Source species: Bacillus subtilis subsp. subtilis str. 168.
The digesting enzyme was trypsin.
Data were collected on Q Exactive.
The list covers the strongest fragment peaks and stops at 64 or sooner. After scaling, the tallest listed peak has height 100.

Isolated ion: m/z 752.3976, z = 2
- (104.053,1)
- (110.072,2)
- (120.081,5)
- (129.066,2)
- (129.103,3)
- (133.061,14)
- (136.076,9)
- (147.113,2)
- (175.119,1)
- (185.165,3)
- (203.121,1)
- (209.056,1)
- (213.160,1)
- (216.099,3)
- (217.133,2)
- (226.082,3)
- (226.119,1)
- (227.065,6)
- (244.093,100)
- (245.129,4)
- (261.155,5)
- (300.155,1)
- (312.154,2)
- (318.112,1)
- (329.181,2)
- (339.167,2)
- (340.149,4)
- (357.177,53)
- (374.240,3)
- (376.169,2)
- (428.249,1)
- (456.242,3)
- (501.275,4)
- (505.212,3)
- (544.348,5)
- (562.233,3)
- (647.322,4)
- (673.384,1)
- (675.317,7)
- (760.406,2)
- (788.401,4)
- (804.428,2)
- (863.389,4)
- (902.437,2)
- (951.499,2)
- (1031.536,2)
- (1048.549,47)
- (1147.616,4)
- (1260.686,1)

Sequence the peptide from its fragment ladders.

The precursor has m/z 752.3976 and charge 2+, which gives a neutral mass of 1502.781 Da.

The y series is read from the C-terminus and starts from water plus a proton (19.018):
y1 147.113: +128.095 = K
y2 261.155: +114.042 = N
y3 374.240: +113.085 = L/I
y5 544.348: +170.108 = possibly A + V, or G + L/I (order not shown)
y6 673.384: +129.036 = E
y7 804.428: +131.044 = M
y8 951.499: +147.071 = F
y9 1048.549: +97.050 = P
y10 1147.616: +99.067 = V
MH+ exceeds the last y ion by 356.17, corresponding to an open gap

b series read N-terminus first; origin at a proton (1.007):
b2 244.093: +243.086 = possibly D + Q, or E + N, or G + W (order not shown)
b3 357.177: +113.084 = L/I
b4 456.242: +99.065 = V

Result: [243.086 Da]LVPFME[170.108 Da]LNK, incomplete where a mass is shown. Any L could be I.

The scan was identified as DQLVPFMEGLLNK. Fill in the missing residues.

DQ weighs 243.086, for the gap of 243.086.
GL weighs 170.106, for the gap of 170.108.
Its calculated mass is 1502.780 Da, and the precursor gives 1502.781.

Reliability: 99%
Peak identities: 104.053 M immonium | 120.081 F immonium | 129.103 y1-18 | 147.113 y1 | 185.165 internal-LV-28 | 213.160 internal-LV | 216.099 a2 | 217.133 internal-PF-28 | 226.082 b2-18 | 227.065 b2-17 | 244.093 b2 | 245.129 internal-PF | 261.155 y2 | 300.155 internal-EGL | 318.112 internal-MEG | 329.181 a3 | 339.167 b3-18 | 340.149 b3-17 | 357.177 b3 | 374.240 y3 | 376.169 internal-PFM | 428.249 a4 | 456.242 b4 | 505.212 internal-PFME | 544.348 y5 | 562.233 internal-PFMEG | 673.384 y6 | 675.317 internal-PFMEGL | 804.428 y7 | 951.499 y8 | 1048.549 y9 | 1147.616 y10